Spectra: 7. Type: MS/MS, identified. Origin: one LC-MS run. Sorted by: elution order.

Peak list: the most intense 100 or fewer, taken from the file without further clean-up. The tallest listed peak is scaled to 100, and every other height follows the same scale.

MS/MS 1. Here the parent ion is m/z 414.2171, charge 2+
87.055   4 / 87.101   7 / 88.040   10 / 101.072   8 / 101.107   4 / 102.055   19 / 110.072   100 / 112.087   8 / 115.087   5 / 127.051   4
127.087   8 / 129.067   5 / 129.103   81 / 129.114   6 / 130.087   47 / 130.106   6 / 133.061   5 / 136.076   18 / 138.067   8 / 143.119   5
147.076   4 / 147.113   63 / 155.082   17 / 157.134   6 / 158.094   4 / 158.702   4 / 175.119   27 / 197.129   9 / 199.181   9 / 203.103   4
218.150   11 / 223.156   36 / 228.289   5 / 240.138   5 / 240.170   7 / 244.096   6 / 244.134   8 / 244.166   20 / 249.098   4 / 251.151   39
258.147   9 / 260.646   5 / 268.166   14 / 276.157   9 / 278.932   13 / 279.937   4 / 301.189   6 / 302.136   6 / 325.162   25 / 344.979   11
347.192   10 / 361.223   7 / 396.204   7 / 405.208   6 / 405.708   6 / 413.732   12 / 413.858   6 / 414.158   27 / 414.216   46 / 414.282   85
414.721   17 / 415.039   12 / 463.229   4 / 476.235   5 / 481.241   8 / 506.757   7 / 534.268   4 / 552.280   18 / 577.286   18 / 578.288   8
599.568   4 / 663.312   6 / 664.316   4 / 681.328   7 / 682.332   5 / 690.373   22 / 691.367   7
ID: HLTEAEK (0.99)
Intensity explained: 55%
Cleavages seen: 6 of 6
Peaks accounted for:
  147.113 y1
  276.157 y2
  347.192 y3
  476.235 y4
  577.286 y5
  690.373 y6
  251.151 b2
  481.241 b4
  552.280 b5
  681.328 b6
  129.103 y1-H2O
  130.087 y1-NH3
  258.147 y2-H2O
  463.229 b4-H2O
  534.268 b5-H2O
  663.312 b6-H2O
  223.156 a2
  405.208 parent-H2O++
  414.216 parent++
  302.136 int(TEA)
  101.107 imm. K
  102.055 imm. E
  110.072 imm. H
  130.106 y1-H2O iso1
  405.708 parent-H2O++ iso1
  414.721 parent++ iso1
  578.288 y5 iso1
  664.316 b6-H2O iso1
  682.332 b6 iso1

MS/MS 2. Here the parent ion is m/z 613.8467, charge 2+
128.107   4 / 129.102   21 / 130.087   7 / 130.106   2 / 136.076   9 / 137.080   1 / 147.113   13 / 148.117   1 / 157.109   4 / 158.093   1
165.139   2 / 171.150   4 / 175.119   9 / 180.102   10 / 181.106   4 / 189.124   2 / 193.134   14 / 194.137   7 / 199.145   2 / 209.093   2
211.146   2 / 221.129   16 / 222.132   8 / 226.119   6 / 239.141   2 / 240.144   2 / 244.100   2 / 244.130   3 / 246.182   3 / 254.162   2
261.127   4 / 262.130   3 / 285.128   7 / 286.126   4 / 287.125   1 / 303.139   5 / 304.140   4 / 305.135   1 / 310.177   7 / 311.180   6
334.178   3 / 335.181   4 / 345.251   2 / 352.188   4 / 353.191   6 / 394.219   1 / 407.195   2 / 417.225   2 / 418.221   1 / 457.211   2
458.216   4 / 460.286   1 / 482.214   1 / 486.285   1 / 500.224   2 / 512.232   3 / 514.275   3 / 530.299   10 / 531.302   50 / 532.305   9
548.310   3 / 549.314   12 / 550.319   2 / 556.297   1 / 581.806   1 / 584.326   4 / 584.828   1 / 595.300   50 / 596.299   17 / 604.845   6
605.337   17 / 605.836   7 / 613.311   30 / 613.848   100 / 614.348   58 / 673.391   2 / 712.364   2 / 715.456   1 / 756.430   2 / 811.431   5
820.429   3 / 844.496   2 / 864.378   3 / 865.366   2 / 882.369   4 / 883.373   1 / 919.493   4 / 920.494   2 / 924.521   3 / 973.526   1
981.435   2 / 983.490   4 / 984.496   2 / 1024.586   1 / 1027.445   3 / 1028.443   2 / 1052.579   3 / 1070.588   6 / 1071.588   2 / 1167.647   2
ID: RPEETVVLQR (0.90)
Intensity explained: 33%
Cleavages seen: 8 of 9
Peaks accounted for:
  175.119 y1
  715.456 y6
  844.496 y7
  973.526 y8
  1070.588 y9
  254.162 b2
  712.364 b6
  811.431 b7
  924.521 b8
  1052.579 b9
  157.109 y1-H2O
  158.093 y1-NH3
  1024.586 a9
  604.845 parent-H2O++
  605.337 parent-NH3++
  613.848 parent++
  605.836 parent-NH3++ iso1
  614.348 parent++ iso1
  1071.588 y9 iso1

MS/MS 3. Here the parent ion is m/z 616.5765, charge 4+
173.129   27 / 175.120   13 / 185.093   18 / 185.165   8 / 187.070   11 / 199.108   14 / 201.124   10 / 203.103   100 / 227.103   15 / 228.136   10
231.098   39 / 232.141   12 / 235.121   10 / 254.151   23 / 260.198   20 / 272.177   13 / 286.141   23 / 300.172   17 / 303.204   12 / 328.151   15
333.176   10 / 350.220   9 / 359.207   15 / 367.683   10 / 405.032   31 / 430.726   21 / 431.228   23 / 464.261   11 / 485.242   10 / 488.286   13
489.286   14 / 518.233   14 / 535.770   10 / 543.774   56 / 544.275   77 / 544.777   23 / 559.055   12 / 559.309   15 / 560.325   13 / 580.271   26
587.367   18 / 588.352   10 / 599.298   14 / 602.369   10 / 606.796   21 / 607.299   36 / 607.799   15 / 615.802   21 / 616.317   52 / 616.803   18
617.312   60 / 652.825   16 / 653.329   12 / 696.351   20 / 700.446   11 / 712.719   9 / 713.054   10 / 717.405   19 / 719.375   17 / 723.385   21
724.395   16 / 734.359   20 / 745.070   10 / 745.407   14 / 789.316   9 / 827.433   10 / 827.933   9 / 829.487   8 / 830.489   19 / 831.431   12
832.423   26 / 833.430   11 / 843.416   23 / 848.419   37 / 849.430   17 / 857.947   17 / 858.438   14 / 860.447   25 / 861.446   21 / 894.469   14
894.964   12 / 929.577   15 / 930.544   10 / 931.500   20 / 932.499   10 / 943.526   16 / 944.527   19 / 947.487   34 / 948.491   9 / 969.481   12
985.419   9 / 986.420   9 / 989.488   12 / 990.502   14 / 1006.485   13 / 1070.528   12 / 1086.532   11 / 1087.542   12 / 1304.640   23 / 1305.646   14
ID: TEPGVLNVHIVPHTHDDVGWLK (0.99)
Intensity explained: 27%
Cleavages seen: 10 of 21
Peaks accounted for:
  260.198 y2
  602.369 y5
  832.423 y7
  969.481 y8
  485.242 y8++
  1070.528 y9
  535.770 y9++
  1304.640 y11
  652.825 y11++
  827.433 y14++
  712.719 y19+++
  745.070 y20+++
  559.055 y20++++
  231.098 b2
  328.151 b3
  947.487 b9
  203.103 a2
  254.151 int(PGV)
  350.220 int(VHI)
  464.261 int(LNVH)
  559.309 y20++++ iso1
  653.329 y11++ iso1
  713.054 y19+++ iso1
  745.407 y20+++ iso1
  827.933 y14++ iso1
  833.430 y7 iso1
  948.491 b9 iso1
  1305.646 y11 iso1

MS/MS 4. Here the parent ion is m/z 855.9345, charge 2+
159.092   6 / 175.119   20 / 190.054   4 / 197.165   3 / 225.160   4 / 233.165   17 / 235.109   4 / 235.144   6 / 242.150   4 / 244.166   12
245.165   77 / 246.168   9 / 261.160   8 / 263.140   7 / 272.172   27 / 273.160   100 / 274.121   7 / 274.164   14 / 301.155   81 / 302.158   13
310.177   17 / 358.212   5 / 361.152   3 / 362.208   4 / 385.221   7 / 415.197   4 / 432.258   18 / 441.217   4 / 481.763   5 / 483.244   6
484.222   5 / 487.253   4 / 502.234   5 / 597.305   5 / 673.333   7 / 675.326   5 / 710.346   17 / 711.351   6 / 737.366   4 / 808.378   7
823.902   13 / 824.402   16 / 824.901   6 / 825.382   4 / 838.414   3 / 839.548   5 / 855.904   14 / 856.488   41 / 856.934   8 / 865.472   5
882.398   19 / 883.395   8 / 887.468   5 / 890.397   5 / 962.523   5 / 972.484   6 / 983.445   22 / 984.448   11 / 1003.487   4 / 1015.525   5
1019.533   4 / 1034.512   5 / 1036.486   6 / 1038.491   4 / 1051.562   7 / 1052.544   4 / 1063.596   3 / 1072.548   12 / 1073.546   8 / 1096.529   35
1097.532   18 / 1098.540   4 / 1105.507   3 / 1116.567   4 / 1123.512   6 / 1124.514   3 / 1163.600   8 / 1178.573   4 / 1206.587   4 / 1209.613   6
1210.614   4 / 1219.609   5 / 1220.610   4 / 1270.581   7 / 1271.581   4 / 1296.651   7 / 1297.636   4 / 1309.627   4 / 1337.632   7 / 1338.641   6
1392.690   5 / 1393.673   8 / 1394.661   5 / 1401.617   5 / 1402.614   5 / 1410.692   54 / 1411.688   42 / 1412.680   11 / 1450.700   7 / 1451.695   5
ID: IFSGSFGGATLWENPK (0.90)
Intensity explained: 11%
Cleavages seen: 9 of 15
Peaks accounted for:
  244.166 y2
  358.212 y3
  487.253 y4
  673.333 y5
  887.468 y7
  1015.525 y9
  1072.548 y10
  1219.609 y11
  1450.700 y14
  261.160 b2
  824.402 b9
  233.165 a2
  159.092 imm. W
  1073.546 y10 iso1
  1220.610 y11 iso1
  1451.695 y14 iso1
Probably mixed in: RLDM[Oxidation]FELDSFMYK [z=2] - y2 310.177, b3 385.221, y3 441.217, b8 1036.486, b9 1123.512, b10 1270.581, b11 1401.617

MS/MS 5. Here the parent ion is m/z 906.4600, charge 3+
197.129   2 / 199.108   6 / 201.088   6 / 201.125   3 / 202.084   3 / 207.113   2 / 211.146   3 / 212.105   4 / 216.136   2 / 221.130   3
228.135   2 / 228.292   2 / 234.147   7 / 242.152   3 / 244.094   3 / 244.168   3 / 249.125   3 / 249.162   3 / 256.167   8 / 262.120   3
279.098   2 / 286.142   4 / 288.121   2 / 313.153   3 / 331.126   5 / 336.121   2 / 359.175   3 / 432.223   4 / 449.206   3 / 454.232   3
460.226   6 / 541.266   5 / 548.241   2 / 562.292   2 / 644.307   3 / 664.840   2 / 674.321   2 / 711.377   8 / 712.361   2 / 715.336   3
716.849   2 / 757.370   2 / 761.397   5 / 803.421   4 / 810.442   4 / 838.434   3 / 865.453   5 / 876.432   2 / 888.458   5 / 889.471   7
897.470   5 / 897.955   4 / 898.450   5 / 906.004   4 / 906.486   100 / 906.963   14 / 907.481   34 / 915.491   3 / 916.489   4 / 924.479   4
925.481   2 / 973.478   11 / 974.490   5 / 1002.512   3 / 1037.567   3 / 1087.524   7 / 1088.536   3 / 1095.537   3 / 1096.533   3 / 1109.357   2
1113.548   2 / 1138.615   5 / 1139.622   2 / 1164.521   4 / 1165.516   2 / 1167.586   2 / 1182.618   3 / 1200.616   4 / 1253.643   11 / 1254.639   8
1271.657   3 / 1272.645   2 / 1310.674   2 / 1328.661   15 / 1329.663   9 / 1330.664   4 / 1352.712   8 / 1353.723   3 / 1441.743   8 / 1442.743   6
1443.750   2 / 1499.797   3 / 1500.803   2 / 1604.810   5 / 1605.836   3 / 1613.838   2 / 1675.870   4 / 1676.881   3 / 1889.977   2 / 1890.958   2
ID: ALAESNEIDVAYIGALNPDHYNISK (0.90)
Intensity explained: 34%
Cleavages seen: 14 of 24
Peaks accounted for:
  234.147 y2
  761.397 y6
  876.432 y7
  973.478 y8
  1087.524 y9
  1200.616 y10
  1271.657 y11
  1328.661 y12
  664.840 y12++
  1441.743 y13
  1604.810 y14
  1675.870 y15
  838.434 y15++
  1889.977 y17
  256.167 b3
  715.336 b7
  1113.548 b11
  216.136 y2-H2O
  1182.618 y10-H2O
  1253.643 y11-H2O
  1310.674 y12-H2O
  712.361 y13-H2O++
  454.232 b5-H2O
  1095.537 b11-H2O
  1096.533 b11-NH3
  1613.838 b16-NH3
  242.152 int(IGA)
  286.142 int(DVA)
  288.121 int(AES)
  331.126 int(ESN)
  449.206 int(DVAY)
  974.490 y8 iso1
  1088.536 y9 iso1
  1254.639 y11-H2O iso1
  1329.663 y12 iso1
  1330.664 y12 iso2
  1442.743 y13 iso1
  1443.750 y13 iso2
  1676.881 y15 iso1

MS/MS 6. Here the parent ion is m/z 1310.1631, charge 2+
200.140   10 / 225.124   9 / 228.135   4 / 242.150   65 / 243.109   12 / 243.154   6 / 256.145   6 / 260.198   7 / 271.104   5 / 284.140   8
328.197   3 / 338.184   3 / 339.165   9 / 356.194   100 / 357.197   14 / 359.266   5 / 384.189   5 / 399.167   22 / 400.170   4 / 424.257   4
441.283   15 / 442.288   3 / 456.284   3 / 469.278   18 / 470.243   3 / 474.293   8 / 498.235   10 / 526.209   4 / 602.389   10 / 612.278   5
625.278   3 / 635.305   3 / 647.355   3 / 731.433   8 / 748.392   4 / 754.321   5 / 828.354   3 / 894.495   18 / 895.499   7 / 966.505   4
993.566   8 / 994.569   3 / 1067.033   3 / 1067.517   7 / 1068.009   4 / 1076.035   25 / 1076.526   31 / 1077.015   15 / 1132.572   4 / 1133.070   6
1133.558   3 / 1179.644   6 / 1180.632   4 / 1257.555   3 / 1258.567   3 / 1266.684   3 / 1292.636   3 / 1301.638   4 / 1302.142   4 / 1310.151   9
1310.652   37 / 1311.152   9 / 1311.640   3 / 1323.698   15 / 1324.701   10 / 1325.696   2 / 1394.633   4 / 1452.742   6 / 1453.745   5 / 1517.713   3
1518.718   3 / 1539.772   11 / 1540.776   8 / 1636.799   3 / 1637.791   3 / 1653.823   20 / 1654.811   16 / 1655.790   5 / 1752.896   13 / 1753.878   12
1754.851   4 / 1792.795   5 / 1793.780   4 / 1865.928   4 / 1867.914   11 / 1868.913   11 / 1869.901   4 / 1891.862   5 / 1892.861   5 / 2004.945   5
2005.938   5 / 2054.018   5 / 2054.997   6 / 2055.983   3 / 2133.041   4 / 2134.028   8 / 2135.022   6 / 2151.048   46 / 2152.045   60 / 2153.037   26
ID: IQNLPWDVNSEGSWVYEKDVLK (0.99)
Intensity explained: 74%
Cleavages seen: 18 of 21
Peaks accounted for:
  260.198 y2
  359.266 y3
  474.293 y4
  602.389 y5
  731.433 y6
  894.495 y7
  993.566 y8
  1179.644 y9
  1266.684 y10
  1323.698 y11
  1452.742 y12
  1539.772 y13
  1653.823 y14
  1752.896 y15
  1867.914 y16
  2151.048 y18
  1076.035 y18++
  1132.572 y19++
  242.150 b2
  356.194 b3
  469.278 b4
  966.505 b8
  456.284 y4-H2O
  1636.799 y14-NH3
  2133.041 y18-H2O
  2134.028 y18-NH3
  1067.517 y18-NH3++
  225.124 b2-NH3
  338.184 b3-H2O
  339.165 b3-NH3
  328.197 a3
  441.283 a4
  1301.638 parent-NH3++
  200.140 int(NL-CO)
  228.135 int(NL)
  243.109 int(QN)
  256.145 int(PW-CO)
  284.140 int(PW)
  399.167 int(PWD)
  498.235 int(PWDV)
  612.278 int(PWDVN)
  243.154 b2 iso1
  357.197 b3 iso1
  400.170 int(PWD) iso1
  442.288 a4 iso1
  895.499 y7 iso1
  994.569 y8 iso1
  1133.070 y19++ iso1
  1302.142 parent-NH3++ iso1
  1324.701 y11 iso1
  1325.696 y11 iso2
  1453.745 y12 iso1
  1540.776 y13 iso1
  1637.791 y14-NH3 iso1
  1868.913 y16 iso1
  1869.901 y16 iso2
  2135.022 y18-NH3 iso1
  2152.045 y18 iso1
  2153.037 y18 iso2

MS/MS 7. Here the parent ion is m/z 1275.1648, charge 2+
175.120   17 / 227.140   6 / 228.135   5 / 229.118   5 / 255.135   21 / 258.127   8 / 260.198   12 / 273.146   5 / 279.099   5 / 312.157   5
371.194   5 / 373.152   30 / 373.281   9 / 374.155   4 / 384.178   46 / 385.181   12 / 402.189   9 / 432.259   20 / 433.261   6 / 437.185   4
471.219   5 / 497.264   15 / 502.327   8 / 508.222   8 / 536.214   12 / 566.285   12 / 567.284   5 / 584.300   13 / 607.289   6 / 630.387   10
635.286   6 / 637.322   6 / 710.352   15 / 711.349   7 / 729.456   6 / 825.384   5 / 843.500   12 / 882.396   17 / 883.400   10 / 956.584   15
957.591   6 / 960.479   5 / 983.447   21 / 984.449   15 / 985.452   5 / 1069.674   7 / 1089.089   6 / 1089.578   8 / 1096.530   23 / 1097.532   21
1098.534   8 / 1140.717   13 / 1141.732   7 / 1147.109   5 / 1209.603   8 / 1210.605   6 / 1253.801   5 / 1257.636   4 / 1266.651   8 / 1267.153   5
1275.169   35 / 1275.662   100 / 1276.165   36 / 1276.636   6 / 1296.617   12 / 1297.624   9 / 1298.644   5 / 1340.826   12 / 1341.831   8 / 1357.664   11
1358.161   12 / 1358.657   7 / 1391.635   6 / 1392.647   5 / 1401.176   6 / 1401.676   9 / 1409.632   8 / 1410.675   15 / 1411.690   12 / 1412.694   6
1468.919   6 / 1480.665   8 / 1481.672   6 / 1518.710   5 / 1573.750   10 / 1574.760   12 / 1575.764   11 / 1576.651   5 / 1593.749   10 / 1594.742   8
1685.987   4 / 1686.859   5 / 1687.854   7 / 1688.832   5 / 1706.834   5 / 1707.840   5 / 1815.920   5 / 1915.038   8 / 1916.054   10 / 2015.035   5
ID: AWDYVDDTDKSIAILNVQEILK (0.99)
Intensity explained: 46%
Cleavages seen: 16 of 21
Peaks accounted for:
  260.198 y2
  373.281 y3
  502.327 y4
  630.387 y5
  729.456 y6
  843.500 y7
  956.584 y8
  1069.674 y9
  1140.717 y10
  1253.801 y11
  1340.826 y12
  1468.919 y13
  1915.038 y17
  1089.089 y19++
  258.127 b2
  373.152 b3
  536.214 b4
  635.286 b5
  1409.632 b12
  1480.665 b13
  1593.749 b14
  1706.834 b15
  960.479 b17++
  1391.635 b12-H2O
  1688.832 b15-H2O
  508.222 a4
  607.289 a5
  1266.651 parent-NH3++
  1275.169 parent++
  371.194 int(QEI)
  471.219 int(NVQE)
  374.155 b3 iso1
  957.591 y8 iso1
  1267.153 parent-NH3++ iso1
  1275.662 parent++ iso1
  1276.165 parent++ iso2
  1341.831 y12 iso1
  1392.647 b12-H2O iso1
  1481.672 b13 iso1
  1594.742 b14 iso1
  1707.840 b15 iso1
  1916.054 y17 iso1

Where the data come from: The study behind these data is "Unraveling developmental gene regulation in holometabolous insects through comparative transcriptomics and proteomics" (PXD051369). In terms of species, the sample is from Bombyx mori. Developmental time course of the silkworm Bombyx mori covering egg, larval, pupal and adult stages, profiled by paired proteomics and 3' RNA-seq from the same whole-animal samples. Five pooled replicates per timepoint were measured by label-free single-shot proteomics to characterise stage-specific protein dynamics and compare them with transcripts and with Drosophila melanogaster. Experimental condition: material: whole animal; time: pupa, day 3 post-pupation; stage: pupa. The proteins had been digested by trypsin. Fragmentation: HCD; instrument: Orbitrap Exploris 480.